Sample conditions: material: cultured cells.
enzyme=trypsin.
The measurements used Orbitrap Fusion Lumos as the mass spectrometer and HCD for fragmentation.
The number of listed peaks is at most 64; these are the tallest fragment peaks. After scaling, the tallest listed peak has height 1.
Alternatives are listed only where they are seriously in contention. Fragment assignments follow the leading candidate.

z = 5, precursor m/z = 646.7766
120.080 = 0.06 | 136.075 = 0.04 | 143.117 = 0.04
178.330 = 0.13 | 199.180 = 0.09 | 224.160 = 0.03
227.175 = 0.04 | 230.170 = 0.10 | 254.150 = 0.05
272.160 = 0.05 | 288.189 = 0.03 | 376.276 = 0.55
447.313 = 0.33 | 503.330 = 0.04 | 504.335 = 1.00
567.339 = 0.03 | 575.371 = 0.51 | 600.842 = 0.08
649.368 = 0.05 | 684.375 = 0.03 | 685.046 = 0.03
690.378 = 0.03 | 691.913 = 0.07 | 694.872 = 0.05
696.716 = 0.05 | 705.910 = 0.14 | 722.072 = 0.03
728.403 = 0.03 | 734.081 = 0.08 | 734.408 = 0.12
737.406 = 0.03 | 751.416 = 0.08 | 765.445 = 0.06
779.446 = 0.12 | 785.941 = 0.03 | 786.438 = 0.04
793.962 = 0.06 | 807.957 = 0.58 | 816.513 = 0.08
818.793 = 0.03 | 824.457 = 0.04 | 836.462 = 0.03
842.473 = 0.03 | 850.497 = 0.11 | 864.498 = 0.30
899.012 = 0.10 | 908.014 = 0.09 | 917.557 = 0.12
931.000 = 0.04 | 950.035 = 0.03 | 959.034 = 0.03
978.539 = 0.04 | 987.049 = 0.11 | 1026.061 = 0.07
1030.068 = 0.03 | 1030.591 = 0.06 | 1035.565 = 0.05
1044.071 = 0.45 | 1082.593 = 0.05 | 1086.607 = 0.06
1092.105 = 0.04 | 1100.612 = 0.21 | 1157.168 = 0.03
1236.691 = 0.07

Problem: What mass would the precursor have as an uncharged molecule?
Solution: The m/z less the proton mass (1.00728), all multiplied by 5, is 3228.847 Da.

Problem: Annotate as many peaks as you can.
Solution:
y3	504.34
b12^2	807.96
y1	376.28
y4	575.37
b17^2	1044.07
y2	447.31
b13^2	864.50
b18^2	1100.61
b10^2	705.91
b11^2	779.45
y8	917.56
b16^2	987.05
tag ion	230.17
b14-H2O^2	899.01
b14^2	908.01
a2	199.18
b8^2	600.84
b18^3	734.08
y7	816.51
imm(F)	120.08
int ITG	272.16
int ITG-H2O	254.15
b9^2	649.37
b17-NH3^2	1035.57
b18-NH3^2	1092.11
b16-NH3^2	978.54
b2	227.18
b21^3	824.46
y2^2	224.16
y4^2	288.19

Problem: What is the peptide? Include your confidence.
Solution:
1) ILESDRK(+229.16)EPLFGISTGNLITGLAAGAK(+229.16) | 0.99

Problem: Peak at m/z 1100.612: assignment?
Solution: m/z 1100.612 is identified as b18^2, representing the first 18 residues (ILESDRKEPLFGISTGNL), charge 2+.

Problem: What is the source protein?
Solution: Carbamoyl-phosphate synthase [ammonia], mitochondrial (CPS1, P31327), residues 281 to 307.